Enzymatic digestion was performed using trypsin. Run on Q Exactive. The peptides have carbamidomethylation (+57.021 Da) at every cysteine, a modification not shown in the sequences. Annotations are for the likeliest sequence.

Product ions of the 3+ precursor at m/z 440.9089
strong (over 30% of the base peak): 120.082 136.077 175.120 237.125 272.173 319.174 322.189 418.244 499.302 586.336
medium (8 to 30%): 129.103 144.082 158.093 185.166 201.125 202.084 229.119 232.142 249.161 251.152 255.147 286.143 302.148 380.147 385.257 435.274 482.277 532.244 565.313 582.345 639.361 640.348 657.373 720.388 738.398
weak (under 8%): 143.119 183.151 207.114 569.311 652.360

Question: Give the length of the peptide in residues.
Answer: It has 12 residues.

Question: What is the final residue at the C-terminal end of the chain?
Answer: Arginine (R).

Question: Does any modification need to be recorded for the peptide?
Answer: No, none to report.

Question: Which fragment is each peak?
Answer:
y1 +R: 175.120
y2 +G: 232.142
y3 +S: 319.174
y4 +V: 418.244
y5 +F: 565.313
b3 +ALH: 322.189
b4 +L: 435.274
b5 +F: 582.345
y1-NH3: 158.093
y3-NH3: 302.148
b7-H2O: 738.398
int LH: 251.152
imm. F: 120.082

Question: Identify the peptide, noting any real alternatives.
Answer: ALHLFSSFVSGR - confident
Likely co-fragmented peptide: TYDLGLASNLPR/3 at m/z 440.57, with y2 272.173, b3 380.147, y3 385.257, y4 499.302, y5 586.336, y6 657.373